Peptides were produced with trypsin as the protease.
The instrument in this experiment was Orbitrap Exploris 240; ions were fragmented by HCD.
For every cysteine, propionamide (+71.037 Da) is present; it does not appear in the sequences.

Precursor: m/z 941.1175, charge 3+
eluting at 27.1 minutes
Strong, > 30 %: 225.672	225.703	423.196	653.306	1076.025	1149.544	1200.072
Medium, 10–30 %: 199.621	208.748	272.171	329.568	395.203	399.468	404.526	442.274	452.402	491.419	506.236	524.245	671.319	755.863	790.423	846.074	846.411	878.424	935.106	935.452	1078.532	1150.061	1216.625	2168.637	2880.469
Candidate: GDIHTFPLDLSN[+0.9840]SAHHSLSSMMAVPR (85%)
Modified residues: deamidation on N12
Formula: C121H189N35O39S2
Calculated mass: 2820.3323 Da
Precursor mass error: -0.6 ppm
Explained intensity: 66%
Backbone bonds with an ion: 9 of 25
Order not fixed by the main ion series: G1-I3, P7-N12, S13-H16, S17-L18, S19-M22, A23-V24, P25-R26
Peak annotations: y20^2+ = 1076.025, b6-H2O = 653.306, y22^2+ = 1200.072, y21^2+ = 1149.544, b4 = 423.196, prec-NH3^3+ = 935.452, y2 = 272.171, y14^2+ = 755.863, b5 = 524.245, y10 = 1078.532, y23^3+ isotope = 846.411, prec-H2O^3+ = 935.106, y8 = 878.424, b6 = 671.319, b5-H2O = 506.236, a4 = 395.203, y23^3+ = 846.074, y4 = 442.274